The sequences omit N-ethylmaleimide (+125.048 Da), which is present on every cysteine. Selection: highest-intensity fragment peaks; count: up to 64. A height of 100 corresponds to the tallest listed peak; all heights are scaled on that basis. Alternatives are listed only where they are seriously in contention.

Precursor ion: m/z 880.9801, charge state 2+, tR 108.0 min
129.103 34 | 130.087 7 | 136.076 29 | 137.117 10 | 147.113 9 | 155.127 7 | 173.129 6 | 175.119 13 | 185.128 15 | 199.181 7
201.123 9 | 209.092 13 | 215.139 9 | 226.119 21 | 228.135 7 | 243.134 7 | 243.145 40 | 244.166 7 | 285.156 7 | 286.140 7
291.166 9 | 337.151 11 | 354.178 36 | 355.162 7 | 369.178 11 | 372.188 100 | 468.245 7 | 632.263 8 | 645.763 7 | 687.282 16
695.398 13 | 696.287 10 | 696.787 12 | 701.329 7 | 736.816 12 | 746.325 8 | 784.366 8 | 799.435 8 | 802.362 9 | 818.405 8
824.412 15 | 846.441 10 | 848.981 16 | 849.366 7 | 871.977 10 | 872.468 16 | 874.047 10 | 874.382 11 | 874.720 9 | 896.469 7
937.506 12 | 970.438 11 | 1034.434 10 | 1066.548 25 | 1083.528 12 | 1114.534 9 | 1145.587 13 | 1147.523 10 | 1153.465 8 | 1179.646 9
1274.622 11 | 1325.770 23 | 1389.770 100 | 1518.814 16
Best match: NKEPLIQ(deam)IAM(ox)TTLGSK (prob. 99%)
Mods: deamidation on Q7 and oxidation on M10
Calculated monoisotopic mass: 1759.9390 Da
Mass error: +3.8 ppm
Matched intensity: 55%
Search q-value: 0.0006
Neutral mass: 1759.946 Da
Peak labels: 129.103 y1-18 | 130.087 y1-17 | 147.113 y1 | 185.128 IA internal | 215.139 TL internal | 226.119 b2-17 | 243.134 IQ(deam) internal | 243.145 b2 | 291.166 y3 | 354.178 b3-18 | 355.162 b3-17 | 372.188 b3 | 824.412 y8 | 848.981 p-64^2 | 871.977 p-18^2 | 872.468 p-17^2 | 937.506 y9 | 1066.548 y10 | 1325.770 y13-64 | 1389.770 y13 | 1518.814 y14

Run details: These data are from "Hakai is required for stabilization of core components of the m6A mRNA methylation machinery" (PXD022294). The sample originates from Drosophila melanogaster. Conditions of this sample: strain: S2R+; material: cells; silac mix: Hakai knockdown (heavy) vs lacZ control knockdown (light), forward. Proteins were proteolysed with trypsin. Which instrument and fragmentation? Q Exactive Plus and HCD.